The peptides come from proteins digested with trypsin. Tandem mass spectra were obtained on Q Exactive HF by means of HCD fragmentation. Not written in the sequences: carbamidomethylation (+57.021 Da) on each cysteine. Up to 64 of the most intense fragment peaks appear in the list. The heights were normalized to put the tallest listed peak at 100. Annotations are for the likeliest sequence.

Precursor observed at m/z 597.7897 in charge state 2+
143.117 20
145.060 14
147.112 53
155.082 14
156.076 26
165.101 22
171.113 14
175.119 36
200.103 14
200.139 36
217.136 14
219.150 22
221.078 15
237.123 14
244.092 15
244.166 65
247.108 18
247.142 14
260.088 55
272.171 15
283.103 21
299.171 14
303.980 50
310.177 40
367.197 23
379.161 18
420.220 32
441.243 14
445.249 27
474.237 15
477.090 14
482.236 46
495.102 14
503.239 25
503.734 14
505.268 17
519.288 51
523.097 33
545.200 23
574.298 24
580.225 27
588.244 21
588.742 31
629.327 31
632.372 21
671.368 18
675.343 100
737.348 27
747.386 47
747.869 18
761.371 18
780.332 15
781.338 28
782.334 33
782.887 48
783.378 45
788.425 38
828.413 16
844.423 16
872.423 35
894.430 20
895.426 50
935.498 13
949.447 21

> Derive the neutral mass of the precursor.
From (m/z − 1.00728) × 2 we get 1193.565 Da.

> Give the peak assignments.
* 175.119 = y1 +R
* 445.249 = y5
* 574.298 = y6 +E
* 675.343 = y7 +T
* 788.425 = y8 +L
* 935.498 = y9 +F
* 145.060 = b2 +SG
* 260.088 = b3 +D

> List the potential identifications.
1. SGDFLTEGGGVR - very high

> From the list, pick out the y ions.
y1, y5, y6, y7, y8 and y9.

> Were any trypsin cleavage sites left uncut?
None were missed.

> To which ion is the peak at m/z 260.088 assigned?
The ion observed at m/z 260.088 is b3. It represents the first 3 residues (SGD), charge 1+.